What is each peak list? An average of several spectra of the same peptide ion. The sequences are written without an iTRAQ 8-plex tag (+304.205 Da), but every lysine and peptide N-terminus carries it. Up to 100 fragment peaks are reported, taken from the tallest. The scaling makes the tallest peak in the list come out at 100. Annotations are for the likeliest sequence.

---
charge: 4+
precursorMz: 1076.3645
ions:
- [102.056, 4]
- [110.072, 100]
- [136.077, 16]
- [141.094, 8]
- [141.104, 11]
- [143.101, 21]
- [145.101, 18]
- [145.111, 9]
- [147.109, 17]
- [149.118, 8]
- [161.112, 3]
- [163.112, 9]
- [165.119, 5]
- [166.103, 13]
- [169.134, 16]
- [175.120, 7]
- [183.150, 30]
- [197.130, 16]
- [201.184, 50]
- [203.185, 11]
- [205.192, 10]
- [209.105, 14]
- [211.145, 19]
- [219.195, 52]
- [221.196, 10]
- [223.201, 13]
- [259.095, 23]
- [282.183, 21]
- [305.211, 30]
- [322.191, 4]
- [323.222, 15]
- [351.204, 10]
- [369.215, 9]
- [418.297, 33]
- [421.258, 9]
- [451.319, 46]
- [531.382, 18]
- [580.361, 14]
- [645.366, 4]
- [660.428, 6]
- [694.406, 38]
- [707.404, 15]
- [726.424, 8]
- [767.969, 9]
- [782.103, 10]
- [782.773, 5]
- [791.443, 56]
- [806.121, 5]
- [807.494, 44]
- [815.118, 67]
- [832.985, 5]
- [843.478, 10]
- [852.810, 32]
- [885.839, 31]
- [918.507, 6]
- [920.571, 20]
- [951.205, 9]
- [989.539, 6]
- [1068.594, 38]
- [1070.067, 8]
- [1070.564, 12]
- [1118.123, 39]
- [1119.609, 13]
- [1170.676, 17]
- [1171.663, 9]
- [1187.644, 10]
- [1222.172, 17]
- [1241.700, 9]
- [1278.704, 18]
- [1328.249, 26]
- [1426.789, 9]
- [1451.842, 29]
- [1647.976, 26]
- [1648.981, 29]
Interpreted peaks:
ion	m/z
immonium H	110.072
b16^3+	815.118
b15^3+	791.443
y1	451.319
y4	807.494
b14^2+	1118.123
b13^2+	1068.594
y3	694.406
b1	418.297
b17^3+	852.810
b18^3+	885.839
PI-CO internal	183.150
whole tag	305.211
y12 M+1	1648.981
y10	1451.842
y12	1647.976
b18^2+	1328.249
EE internal	259.095
PIA internal	282.183
y5	920.571
PI internal	211.145
b2	531.382
b17^2+	1278.704
y7	1170.676
b16^2+	1222.172
immonium Y	136.077
VP-CO internal	169.134
VP internal	197.130
y2	580.361
HA internal	209.105
b8^2+	767.969
PIAS internal	369.215
b20^3+	951.205
y8	1241.700
y7 M+1	1171.663
VHAI internal	421.258
y10^2+	726.424
b6	989.539
b3	660.428
b5	918.507
immonium E	102.056
PIASYL internal	645.366
HAI internal	322.191
Possible sequences: {"LIEEEALKENTQEVHAIVPVPIASYLLNEK": 0.99}
PTMs: only the fixed ones
Formula: C174[13C]21H321N46[15N]3O58
Bond coverage: 20 of 29
Protein: Ribonuclease E (rne, P21513)
Protein positions: 426-455
Species: Escherichia coli
Order taken from the database: L7-K8, E9-E13, P19-V20, P21-I22, S24-Y25

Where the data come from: Material from Escherichia coli was analysed. Frag. method: HCD.